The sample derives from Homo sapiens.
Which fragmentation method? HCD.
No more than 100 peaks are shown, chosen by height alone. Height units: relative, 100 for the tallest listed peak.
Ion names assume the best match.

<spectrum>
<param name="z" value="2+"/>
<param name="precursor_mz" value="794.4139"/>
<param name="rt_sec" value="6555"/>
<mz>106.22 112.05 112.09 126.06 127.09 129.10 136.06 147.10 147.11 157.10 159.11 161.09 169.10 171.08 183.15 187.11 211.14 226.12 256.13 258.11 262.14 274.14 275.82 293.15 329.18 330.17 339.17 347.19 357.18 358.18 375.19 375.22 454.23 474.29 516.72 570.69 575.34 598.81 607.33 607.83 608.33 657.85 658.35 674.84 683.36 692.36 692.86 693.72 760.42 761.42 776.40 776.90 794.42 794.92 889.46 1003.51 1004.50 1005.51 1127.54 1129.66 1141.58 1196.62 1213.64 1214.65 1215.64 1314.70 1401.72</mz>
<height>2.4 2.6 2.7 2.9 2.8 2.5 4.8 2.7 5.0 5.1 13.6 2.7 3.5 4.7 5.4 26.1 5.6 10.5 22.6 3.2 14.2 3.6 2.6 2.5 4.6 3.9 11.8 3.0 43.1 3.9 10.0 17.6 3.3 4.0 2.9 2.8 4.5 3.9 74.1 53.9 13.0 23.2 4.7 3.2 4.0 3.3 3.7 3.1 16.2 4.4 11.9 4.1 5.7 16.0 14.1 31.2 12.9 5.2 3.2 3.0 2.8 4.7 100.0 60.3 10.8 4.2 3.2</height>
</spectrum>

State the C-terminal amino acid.
Residue: lysine (K).

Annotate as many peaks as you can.
ion	m/z
y1-H2O	129.10
y1	147.11
a2	159.11
b2-H2O	169.10
internal-PI-CO	183.15
b2	187.11
internal-PI	211.14
b3-H2O	256.13
y2	262.14
b3	274.14
internal-QTV	329.18
a4	347.19
b4-H2O	357.18
b4-H2O M+1	358.18
b4	375.19
y3	375.22
b5-H2O	454.23
y4	474.29
y5	575.34
y11-NH3 2+	598.81
y11 2+	607.33
y11 2+ M+1	607.83
y11 2+ M+2	608.33
y12 2+	657.85
y12 2+ M+1	658.35
y13-H2O 2+	692.36
y13-H2O 2+ M+1	692.86
y7	760.42
y7 M+1	761.42
prec 2+	794.42
y8	889.46
y9	1003.51
y9 M+1	1004.50
y9 M+2	1005.51
y11-NH3	1196.62
y11	1213.64
y11 M+1	1214.65
y11 M+2	1215.64
y12	1314.70
y13	1401.72

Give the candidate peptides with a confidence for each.
VSSTPINEGQTVLDK
Estimated probability: 99%

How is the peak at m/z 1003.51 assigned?
The peak at m/z 1003.51 comes from y9, that is, the last 9 residues (NEGQTVLDK), charge 1+.

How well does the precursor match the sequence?
Calculation gives m/z 794.4149, hence an error of -1.2 ppm.

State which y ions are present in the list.
y1, y2, y3, y4, y5, y7, y8, y9, y11, y12 and y13.

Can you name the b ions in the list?
b2, b3 and b4.